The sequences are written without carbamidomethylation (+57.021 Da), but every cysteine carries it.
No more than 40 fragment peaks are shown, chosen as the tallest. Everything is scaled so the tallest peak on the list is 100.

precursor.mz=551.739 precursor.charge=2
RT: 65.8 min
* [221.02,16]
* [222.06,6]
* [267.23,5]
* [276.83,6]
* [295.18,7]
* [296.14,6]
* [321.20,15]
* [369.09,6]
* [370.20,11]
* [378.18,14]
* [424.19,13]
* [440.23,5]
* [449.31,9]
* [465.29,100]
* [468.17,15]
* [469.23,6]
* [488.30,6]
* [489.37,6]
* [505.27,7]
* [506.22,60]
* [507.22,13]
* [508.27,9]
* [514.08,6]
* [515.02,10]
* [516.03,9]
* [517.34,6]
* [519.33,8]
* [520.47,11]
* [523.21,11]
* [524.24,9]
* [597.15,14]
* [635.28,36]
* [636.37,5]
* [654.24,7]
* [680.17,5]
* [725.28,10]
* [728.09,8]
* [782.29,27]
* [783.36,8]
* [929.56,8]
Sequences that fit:
1) [Acetyl]-MFFEGACAK, 99%
PTMs: acetylation on the N-terminus; Molecular formula: C49H71N11O14S2; Protein: Malate dehydrogenase (TCDM_07857, V5BI57); Residues: 1-9
Assignments:
* [221.02,16] "none"
* [222.06,6] "none"
* [267.23,5] "none"
* [276.83,6] "none"
* [295.18,7] "none"
* [296.14,6] "none"
* [321.20,15] "b2"
* [369.09,6] "none"
* [370.20,11] "none"
* [378.18,14] "y3"
* [424.19,13] "none"
* [440.23,5] "a3"
* [449.31,9] "y4"
* [465.29,100] "y8^2"
* [468.17,15] "b3"
* [469.23,6] "b3 isotope"
* [488.30,6] "y5-H2O"
* [489.37,6] "none"
* [505.27,7] "none"
* [506.22,60] "y5"
* [507.22,13] "y5 isotope"
* [508.27,9] "none"
* [514.08,6] "none"
* [515.02,10] "none"
* [516.03,9] "none"
* [517.34,6] "none"
* [519.33,8] "none"
* [520.47,11] "none"
* [523.21,11] "none"
* [524.24,9] "none"
* [597.15,14] "b4"
* [635.28,36] "y6"
* [636.37,5] "none"
* [654.24,7] "b5"
* [680.17,5] "none"
* [725.28,10] "b6"
* [728.09,8] "none"
* [782.29,27] "y7"
* [783.36,8] "y7 isotope"
* [929.56,8] "y8"

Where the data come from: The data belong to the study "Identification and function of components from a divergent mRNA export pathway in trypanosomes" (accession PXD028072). The sample comes from Trypanosoma cruzi Dm28c. Sample conditions: strain: Dm28c; treatment: pull-down bait TcSub2. For digestion, trypsin was used. The instrument in this experiment was LTQ Orbitrap XL ETD. Low-resolution MS/MS; allow 0.5 m/z on fragment masses.